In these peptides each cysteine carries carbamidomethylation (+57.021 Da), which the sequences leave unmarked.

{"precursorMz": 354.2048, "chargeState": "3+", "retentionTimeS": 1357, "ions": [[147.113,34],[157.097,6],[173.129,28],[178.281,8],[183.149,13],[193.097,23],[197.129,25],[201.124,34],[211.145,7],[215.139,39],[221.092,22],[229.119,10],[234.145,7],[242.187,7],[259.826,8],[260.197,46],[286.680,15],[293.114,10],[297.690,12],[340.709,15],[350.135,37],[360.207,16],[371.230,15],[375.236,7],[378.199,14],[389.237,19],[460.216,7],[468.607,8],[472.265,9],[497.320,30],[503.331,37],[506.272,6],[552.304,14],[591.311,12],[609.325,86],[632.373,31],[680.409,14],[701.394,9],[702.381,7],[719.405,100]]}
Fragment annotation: y1 at 147.11 | y2 at 260.20 | y4 at 503.33 | y5 at 632.37 | y6 at 719.41 | y6²⁺ at 360.21 | b2 at 229.12 | y2-H2O at 242.19 | y6-H2O at 701.39 | y6-NH3 at 702.38 | y8-H2O²⁺ at 472.27 | a2 at 201.12 | int SESR at 460.22
Call: VELSESRLK - 0.95
Formula: C45H81N13O16 | Cleavages seen: 6 of 8 | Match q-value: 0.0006 | Organism: Homo sapiens | Order taken from the database: V1-E2, S6-R7

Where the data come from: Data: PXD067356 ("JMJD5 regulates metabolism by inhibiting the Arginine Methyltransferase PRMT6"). The study covers Homo sapiens and Mus musculus. Sample conditions: genotype: JMJD5 catalytically dead mutant. Proteolytic enzyme: trypsin. For these measurements the instrument was Orbitrap Fusion Lumos and fragmentation was done by HCD.